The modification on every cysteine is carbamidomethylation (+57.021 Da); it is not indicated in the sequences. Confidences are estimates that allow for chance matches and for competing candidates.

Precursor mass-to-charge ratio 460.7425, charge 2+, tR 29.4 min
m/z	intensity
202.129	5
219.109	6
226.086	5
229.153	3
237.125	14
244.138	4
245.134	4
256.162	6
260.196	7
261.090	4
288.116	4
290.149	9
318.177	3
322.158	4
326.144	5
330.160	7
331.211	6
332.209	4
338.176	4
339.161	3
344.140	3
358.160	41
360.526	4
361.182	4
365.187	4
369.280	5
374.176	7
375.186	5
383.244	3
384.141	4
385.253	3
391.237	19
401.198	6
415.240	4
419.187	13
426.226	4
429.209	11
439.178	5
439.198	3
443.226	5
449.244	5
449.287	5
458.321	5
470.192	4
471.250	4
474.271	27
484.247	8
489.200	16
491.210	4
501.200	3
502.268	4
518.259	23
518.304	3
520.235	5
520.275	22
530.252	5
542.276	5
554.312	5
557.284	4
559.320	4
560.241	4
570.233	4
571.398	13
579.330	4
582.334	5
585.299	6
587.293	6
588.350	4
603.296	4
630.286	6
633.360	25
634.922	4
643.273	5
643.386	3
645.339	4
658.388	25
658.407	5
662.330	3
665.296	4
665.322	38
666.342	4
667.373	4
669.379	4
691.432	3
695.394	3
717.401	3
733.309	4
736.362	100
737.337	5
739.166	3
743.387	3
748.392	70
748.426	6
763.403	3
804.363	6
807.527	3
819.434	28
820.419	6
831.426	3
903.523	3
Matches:
1. TADLEMIK, probability 0.99
PTMs: none; Elemental formula: C39H69N9O14S; Monoisotopic mass: 919.4685 Da; Precursor mass error: +2.1 ppm; Cleavages seen: 6 of 7; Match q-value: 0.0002; Protein match: UvrABC system protein B (uvrB, A0A0H3CCA9); Organism: Caulobacter vibrioides; Observed mass: 919.470 Da; Residues the ladder does not order: I7-K8
Marked peaks: 260.196 = y2 +IK, 391.237 = y3 +M, 520.275 = y4 +E, 633.360 = y5 +L, 748.392 = y6 +D, 819.434 = y7 +A, 288.116 = b3 +TAD, 401.198 = b4 +L, 530.252 = b5 +E, 502.268 = y4-H2O, 643.273 = b6-H2O, 358.160 = internal DLE, 489.200 = internal DLEM

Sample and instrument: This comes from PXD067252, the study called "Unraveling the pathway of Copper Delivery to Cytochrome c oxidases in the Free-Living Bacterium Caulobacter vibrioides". This sample is of Caulobacter vibrioides NA1000 origin. Recorded for this sample: strain: NA1000; material: whole cells. Peptides were generated by digestion with trypsin. MS instrument: timsTOF Pro.